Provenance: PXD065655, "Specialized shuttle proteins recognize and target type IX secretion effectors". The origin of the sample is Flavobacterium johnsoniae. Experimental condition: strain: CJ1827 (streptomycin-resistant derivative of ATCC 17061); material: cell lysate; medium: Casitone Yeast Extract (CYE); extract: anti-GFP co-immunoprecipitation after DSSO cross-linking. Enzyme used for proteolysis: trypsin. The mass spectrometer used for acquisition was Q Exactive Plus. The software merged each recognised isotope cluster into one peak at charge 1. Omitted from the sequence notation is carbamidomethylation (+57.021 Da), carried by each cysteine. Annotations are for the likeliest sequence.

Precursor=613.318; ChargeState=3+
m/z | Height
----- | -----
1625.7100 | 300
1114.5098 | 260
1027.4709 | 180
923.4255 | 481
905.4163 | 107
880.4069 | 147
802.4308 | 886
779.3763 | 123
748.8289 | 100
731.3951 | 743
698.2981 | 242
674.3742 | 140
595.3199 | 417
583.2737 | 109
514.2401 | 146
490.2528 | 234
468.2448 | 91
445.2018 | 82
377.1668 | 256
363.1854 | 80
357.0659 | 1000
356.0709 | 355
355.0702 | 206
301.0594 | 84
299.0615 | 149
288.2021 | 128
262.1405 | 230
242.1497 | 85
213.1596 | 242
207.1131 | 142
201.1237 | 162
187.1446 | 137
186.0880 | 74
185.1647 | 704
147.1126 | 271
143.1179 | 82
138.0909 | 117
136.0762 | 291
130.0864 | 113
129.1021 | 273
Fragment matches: [(147.1126, "y1"), (262.1405, "y2"), (377.1668, "y3"), (490.2528, "y4"), (674.3742, "y6"), (731.3951, "y7"), (802.4308, "y8"), (779.3763, "b8"), (923.4255, "b10"), (129.1021, "y1-H2O"), (130.0864, "y1-NH3"), (905.4163, "b10-H2O"), (242.1497, "int. GIA")]
Interpretation: GGTIHNAQSGIAGALLDDK
Est. probability: 99%
PTMs: none
Molecular formula: C77H128N24O28
Explained intensity: 40%